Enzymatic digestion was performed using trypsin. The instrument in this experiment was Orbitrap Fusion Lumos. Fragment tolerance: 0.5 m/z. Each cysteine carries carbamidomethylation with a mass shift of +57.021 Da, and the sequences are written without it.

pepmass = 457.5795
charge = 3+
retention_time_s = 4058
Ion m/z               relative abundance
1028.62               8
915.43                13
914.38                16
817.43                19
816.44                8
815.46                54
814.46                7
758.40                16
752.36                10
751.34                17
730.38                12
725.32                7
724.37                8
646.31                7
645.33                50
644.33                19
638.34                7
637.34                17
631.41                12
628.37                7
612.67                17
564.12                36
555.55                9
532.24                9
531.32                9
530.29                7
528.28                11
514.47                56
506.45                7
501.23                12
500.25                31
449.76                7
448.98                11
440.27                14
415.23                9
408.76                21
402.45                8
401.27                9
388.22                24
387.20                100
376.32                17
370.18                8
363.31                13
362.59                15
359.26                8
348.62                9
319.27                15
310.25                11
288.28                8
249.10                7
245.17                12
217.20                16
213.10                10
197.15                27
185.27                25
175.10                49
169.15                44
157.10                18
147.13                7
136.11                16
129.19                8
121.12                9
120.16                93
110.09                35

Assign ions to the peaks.
175.10 → y1 +R
387.20 → y3 +PD
500.25 → y4 +L
637.34 → y5 +H
319.27 → y5 2+
213.10 → y5 3+
751.34 → y6 +N
914.38 → y7 +Y
514.47 → y8 2+ +L
564.12 → y9 2+ +V
612.67 → y10 2+ +P
408.76 → y10 3+
245.17 → b2 +FP
157.10 → y1-H2O
370.18 → y3-NH3
217.20 → a2
376.32 → y6 2+ or y9 3+
110.09 → imm. H
120.16 → imm. F
136.11 → imm. Y
388.22 → y3 isotope
501.23 → y4 isotope
638.34 → y5 isotope
752.36 → y6 isotope

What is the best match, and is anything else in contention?
FPVLYNHLPDR
Confidence in the match: very high, 99%

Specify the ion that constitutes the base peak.
Ion y3 is the peak at m/z 387.20: the last 3 residues (PDR), charge 1+.